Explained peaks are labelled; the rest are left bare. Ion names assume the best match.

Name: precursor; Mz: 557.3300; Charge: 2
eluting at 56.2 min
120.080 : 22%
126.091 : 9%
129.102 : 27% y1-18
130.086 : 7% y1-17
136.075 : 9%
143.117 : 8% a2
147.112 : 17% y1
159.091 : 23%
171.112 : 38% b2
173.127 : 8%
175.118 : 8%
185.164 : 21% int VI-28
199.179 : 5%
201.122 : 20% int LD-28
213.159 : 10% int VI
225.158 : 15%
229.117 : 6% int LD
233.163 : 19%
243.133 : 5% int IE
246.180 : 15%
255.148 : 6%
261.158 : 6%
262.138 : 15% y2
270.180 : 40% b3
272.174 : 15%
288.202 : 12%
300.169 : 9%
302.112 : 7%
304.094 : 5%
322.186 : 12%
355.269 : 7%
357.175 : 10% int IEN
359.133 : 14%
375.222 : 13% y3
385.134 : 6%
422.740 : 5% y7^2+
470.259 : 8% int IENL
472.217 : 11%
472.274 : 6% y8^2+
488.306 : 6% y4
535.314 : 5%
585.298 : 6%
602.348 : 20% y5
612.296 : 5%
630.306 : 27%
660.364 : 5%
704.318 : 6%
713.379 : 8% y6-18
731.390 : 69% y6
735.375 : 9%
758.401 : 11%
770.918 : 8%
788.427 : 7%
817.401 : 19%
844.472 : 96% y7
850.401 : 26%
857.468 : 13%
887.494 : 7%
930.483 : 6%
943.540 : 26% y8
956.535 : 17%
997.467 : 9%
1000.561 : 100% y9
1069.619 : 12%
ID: IGVIENLLDK
Confidence in the match: confident, 99%
Close rivals: none
Chemical formula: C50H88N12O16 | Matched intensity: 57% | Backbone bonds with an ion: 9 of 9 | Observed mass: 1112.645 Da | Order not shown by the fragments: none

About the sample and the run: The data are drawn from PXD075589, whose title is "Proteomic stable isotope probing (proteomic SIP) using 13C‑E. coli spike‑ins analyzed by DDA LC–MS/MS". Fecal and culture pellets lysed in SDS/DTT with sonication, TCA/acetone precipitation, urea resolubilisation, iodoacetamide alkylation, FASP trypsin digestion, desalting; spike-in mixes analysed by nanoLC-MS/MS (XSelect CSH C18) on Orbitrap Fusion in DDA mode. Experimental condition: organism: mouse gut microbiome with Escherichia coli spike-in; material: feces peptides spiked with E. coli peptides; treatment: 13C-labeled E. coli peptide spike-in; dose: 50 atom% 13C. The digest was prepared with trypsin. Fragmentation: HCD; instrument: Orbitrap Fusion.